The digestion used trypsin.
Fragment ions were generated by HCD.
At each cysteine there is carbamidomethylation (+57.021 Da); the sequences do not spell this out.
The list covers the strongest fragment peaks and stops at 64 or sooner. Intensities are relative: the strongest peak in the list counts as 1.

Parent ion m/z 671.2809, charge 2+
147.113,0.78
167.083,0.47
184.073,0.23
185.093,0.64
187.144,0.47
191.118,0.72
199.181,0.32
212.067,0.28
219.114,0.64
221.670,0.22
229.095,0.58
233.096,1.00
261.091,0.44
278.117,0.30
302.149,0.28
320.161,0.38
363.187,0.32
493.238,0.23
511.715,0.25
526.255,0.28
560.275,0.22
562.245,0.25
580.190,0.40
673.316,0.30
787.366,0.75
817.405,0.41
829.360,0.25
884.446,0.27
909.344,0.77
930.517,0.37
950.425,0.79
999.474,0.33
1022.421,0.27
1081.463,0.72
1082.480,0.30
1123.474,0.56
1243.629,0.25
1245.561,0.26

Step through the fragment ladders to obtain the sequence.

The precursor sits at m/z 671.2809 with charge 2+, so the neutral mass is 1340.547 Da.

We read the y series from the C-terminus, starting from water plus a proton (19.018):
y1 147.113: +128.095 = K
y3 363.187: +216.074 = a gap (could be D + T, or E + S, in either order)
y4 526.255: +163.068 = Y
y5 673.316: +147.061 = F
y6 787.366: +114.050 = N
y7 950.425: +163.059 = Y
y8 1081.463: +131.038 = M
What remains between the final y ion and the whole peptide (MH+)? 260.09 = a gap (could be E + M, in either order)

Reading, N- to C-terminus: <gap 260.09>MYNFY<gap 216.074>K (unresolved stretches are given as masses).

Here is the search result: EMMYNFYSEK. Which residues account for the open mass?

260.09: EM, 260.083 by calculation
216.074: SE, 216.075 by calculation
The peptide's calculated mass is 1340.542 Da.

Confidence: very high, 99%
Fragment annotation: y1 (147.113), a2 (233.096), b2 (261.091), y3 (363.187), y4 (526.255), y5 (673.316), y6 (787.366), y7 (950.425), y8 (1081.463)